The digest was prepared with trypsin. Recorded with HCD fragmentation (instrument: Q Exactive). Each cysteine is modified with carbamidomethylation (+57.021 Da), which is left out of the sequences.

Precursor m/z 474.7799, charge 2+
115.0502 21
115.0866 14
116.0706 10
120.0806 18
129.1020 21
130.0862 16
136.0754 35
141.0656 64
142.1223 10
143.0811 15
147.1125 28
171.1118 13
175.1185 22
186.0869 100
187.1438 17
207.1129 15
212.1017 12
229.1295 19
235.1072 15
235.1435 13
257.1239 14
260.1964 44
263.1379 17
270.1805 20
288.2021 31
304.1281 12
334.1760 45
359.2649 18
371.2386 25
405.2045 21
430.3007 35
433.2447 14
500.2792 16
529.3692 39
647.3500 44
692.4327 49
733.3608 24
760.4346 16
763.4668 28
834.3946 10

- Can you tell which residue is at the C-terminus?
  The residue is lysine (K).

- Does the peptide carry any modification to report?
  No, none.

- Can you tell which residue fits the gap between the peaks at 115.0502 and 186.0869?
  Observed 71.0367, residue mass 71.0371, matched to alanine (A).

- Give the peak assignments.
  147.1125  y1 +K
260.1964  y2 +L
359.2649  y3 +V
430.3007  y4 +A
529.3692  y5 +V
692.4327  y6 +Y
763.4668  y7 +A
115.0502  b2 +GG
186.0869  b3 +A
257.1239  b4 +A
129.1020  y1-H2O
130.0862  y1-NH3
229.1295  a4
115.0866  internal AA-CO
143.0811  internal AA
171.1118  internal VA
207.1129  internal AY-CO
235.1072  internal AY
235.1435  internal YV-CO
263.1379  internal YV
270.1805  internal VAV
334.1760  internal AYV
433.2447  internal YVAV
136.0754  immonium Y

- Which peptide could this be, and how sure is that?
  GGAAYVAVLK (99%)

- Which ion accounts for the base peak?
  You are looking at b3 at m/z 186.0869, which corresponds to the first 3 residues (GGA), charge 1+.

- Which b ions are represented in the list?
  b2, b3 and b4.

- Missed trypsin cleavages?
  No site was missed.

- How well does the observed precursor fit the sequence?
  The computed m/z is 474.7793; the error is therefore +1.3 ppm.